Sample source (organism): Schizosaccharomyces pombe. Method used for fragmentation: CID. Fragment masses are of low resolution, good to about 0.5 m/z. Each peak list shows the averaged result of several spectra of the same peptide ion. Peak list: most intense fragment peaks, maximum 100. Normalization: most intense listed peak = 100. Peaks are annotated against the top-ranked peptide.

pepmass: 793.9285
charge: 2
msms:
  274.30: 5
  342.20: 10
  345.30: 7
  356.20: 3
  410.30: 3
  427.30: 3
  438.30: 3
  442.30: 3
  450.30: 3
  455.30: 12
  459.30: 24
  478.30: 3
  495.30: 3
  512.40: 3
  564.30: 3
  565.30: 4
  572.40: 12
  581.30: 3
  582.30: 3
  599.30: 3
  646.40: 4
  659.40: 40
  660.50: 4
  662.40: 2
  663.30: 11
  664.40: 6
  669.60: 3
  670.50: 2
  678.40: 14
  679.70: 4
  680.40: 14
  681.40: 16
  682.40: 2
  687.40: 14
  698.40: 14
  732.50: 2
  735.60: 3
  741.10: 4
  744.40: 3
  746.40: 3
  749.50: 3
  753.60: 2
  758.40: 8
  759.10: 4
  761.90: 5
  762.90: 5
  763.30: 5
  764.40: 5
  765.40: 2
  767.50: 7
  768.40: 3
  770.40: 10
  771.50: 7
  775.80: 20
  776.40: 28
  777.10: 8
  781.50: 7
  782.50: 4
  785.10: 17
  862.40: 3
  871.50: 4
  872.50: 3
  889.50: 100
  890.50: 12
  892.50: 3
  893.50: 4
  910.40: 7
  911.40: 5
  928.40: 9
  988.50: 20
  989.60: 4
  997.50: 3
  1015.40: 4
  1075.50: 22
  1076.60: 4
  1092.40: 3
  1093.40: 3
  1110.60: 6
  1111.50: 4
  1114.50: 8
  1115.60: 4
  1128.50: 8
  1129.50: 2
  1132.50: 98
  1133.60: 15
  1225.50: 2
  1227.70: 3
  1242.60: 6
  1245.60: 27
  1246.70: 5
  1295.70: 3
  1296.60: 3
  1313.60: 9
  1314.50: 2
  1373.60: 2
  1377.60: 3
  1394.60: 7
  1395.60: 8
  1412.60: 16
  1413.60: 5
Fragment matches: 274.30 (y(2)); 345.30 (y(3)); 459.30 (y(4)); 572.40 (y(5)); 659.40 (y(6)); 889.50 (y(8)); 988.50 (y(9)); 1075.50 (y(10)); 1132.50 (y(11)); 1245.60 (y(12)); 1373.60 (y(13)); 687.40 (y(13)²⁺); 342.20 (b(3)); 455.30 (b(4)); 512.40 (b(5)); 599.30 (b(6)); 698.40 (b(7)); 928.40 (b(9)); 1015.40 (b(10)); 1128.50 (b(11)); 1242.60 (b(12)); 1313.60 (b(13)); 1412.60 (b(14)); 442.30 (y(4)-NH3); 770.40 (y(7)-H2O); 871.50 (y(8)-H2O); 1114.50 (y(11)-H2O); 1227.70 (y(12)-H2O); 678.40 (y(13)-H2O²⁺); 438.30 (b(4)-NH3); 495.30 (b(5)-NH3); 581.30 (b(6)-H2O); 680.40 (b(7)-H2O); 681.40 (b(7)-NH3); 781.50 (b(8)-H2O); 910.40 (b(9)-H2O); 997.50 (b(10)-H2O); 1110.60 (b(11)-H2O); 1225.50 (b(12)-NH3); 1295.70 (b(13)-H2O); 1395.60 (b(14)-NH3); 427.30 (a(4)); 785.10 (p-H2O²⁺); 660.50 (y(6) iso1); 682.40 (b(7)-NH3 iso1); 771.50 (y(7)-H2O iso1); 890.50 (y(8) iso1); 989.60 (y(9) iso1); 1076.60 (y(10) iso1); 1129.50 (b(11) iso1); 1133.60 (y(11) iso1); 1246.70 (y(12) iso1); 1314.50 (b(13) iso1); 1413.60 (b(14) iso1)
Ranked matches:
#1 VNQIGSVTESLNAVR 0.99
Modified residues: none; Bond coverage: 12 of 14